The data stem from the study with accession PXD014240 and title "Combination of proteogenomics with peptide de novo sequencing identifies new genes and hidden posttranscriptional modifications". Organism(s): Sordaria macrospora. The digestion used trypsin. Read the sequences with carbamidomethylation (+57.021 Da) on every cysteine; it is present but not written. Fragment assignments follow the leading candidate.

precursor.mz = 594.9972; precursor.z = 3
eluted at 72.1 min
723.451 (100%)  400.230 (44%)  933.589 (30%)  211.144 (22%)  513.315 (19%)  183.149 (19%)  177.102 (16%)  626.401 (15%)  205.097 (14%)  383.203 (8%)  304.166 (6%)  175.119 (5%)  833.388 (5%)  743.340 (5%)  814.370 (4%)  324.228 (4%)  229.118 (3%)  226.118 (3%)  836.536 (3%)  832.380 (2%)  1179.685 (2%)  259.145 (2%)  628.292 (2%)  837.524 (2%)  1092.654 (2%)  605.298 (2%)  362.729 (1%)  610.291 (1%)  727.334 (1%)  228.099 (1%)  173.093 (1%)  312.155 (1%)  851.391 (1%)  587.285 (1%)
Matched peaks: 175.119 (y1 +R), 400.230 (y3 +PQ), 513.315 (y4 +I), 626.401 (y5 +L), 723.451 (y6 +P), 836.536 (y7 +L), 933.589 (y8 +P), 205.097 (b2 +GF), 304.166 (b3 +V), 605.298 (b6 +ETA), 383.203 (y3-NH3), 587.285 (b6-H2O), 832.380 (b9-H2O), 177.102 (a2), 173.093 (internal-TA), 183.149 (internal-PL-CO), 211.144 (internal-PL), 226.118 (internal-PQ), 229.118 (internal-VE), 324.228 (internal-LPL)
Best match: GFVETASSAPLPLIPQR (firm, 99%)
Modifications: none
Elemental formula: C81H131N21O24
Theoretical neutral mass: 1781.9676 Da
Mass error: +1.2 ppm
Intensity explained: 91%
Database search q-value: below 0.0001
From protein: HECT-type E3 ubiquitin transferase (SMACR_06263, A0A8S8ZDN5)
Position in protein: 22-38
Species: Sordaria macrospora
Neutral mass: 1781.970 Da
Order not shown by the fragments: G1-F2, E4-A6, S7-A9, P15-Q16